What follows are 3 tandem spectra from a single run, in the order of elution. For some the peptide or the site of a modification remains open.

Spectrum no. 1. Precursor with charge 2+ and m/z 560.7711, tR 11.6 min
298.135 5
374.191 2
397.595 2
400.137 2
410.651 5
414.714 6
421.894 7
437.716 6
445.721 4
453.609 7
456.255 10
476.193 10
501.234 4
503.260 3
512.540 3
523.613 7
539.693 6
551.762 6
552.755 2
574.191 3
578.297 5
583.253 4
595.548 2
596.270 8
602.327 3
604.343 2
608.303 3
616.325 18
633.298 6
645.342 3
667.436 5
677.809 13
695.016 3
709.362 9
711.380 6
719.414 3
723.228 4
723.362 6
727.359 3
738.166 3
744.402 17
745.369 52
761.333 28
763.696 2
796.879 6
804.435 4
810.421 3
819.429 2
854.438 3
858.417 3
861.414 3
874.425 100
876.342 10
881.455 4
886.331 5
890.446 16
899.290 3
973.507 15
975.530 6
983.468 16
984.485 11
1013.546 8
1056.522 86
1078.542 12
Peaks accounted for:
| m/z | ion |
|---|---|
| 476.193 | y5 |
| 761.333 | y7 |
| 874.425 | y8 |
| 437.716 | y8(2+) |
| 973.507 | y9 |
| 645.342 | b5 |
| 744.402 | b6 |
| 551.762 | p-H2O(2+) |
Sequence: M[+15.9949]VLERVGGDE - fairly high
Mods: oxidation on M1
Error: +4.1 ppm
Cleavages seen: 5 of 9
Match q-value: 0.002
Precursor neutral mass: 1119.528 Da
Termini: one end was not made by the enzyme

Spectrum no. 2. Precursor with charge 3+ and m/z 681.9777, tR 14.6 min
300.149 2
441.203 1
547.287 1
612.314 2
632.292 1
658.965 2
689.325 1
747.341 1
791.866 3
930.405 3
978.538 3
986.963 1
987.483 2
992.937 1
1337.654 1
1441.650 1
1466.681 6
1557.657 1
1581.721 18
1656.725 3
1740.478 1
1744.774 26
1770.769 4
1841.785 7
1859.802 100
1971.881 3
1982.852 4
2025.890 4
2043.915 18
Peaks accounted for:
| m/z | ion |
|---|---|
| 441.203 | y4 |
| 978.538 | y9 |
| 547.287 | y10(2+) |
| 1337.654 | y12 |
| 1466.681 | y13 |
| 1581.721 | y14 |
| 1744.774 | y15 |
| 1859.802 | y16 |
| 930.405 | y16(2+) |
| 986.963 | y17(2+) |
| 1841.785 | y16-H2O |
| 2043.915 | p |
Sequence: AIDYDEDEDGRPKVHVDA - high
Mods: none
Error: -3.4 ppm
Cleavages seen: 9 of 17
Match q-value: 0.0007
Precursor neutral mass: 2042.911 Da
Termini: one end was not made by the enzyme

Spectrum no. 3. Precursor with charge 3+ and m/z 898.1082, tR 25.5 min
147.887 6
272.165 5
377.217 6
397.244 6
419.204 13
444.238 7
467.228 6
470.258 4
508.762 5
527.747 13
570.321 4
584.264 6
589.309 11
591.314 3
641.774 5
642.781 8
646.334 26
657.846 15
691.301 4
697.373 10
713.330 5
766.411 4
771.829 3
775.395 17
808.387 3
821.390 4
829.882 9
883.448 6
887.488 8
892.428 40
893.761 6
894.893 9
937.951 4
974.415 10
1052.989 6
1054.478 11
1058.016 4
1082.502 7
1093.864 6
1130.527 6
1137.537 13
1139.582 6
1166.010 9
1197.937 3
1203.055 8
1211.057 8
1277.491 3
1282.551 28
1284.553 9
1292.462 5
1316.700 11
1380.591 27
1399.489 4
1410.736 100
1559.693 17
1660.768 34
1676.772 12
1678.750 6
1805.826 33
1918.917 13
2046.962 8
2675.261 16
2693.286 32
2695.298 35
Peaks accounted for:
| m/z | ion |
|---|---|
| 419.204 | y3 |
| 589.309 | y5 |
| 646.334 | y6 |
| 887.488 | y8 |
| 444.238 | y8(2+) |
| 508.762 | y9(2+) |
| 1410.736 | y13 |
| 1282.551 | b12 |
| 1676.772 | b16 |
| 1805.826 | b17 |
| 1918.917 | b18 |
| 2046.962 | b19 |
| 697.373 | y13-NH3(2+) |
| 1559.693 | b15-H2O |
| 892.428 | p-NH3(3+) |
| 470.258 | internal VELQ |
Sequence: LPPNTSNAEENDPPTVELQGGLM[+15.9949]PR - medium
Precursor neutral mass: 2691.303 Da

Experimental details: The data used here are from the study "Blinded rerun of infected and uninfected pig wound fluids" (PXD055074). Organism of origin: Sus scrofa domesticus. Sample conditions: material: wound fluid from dressing; time: 24 hours post infection (day 1); extract: endogenous peptides (30 kDa filtrate). The proteins were cleaved with trypsin. Source instrument: timsTOF HT.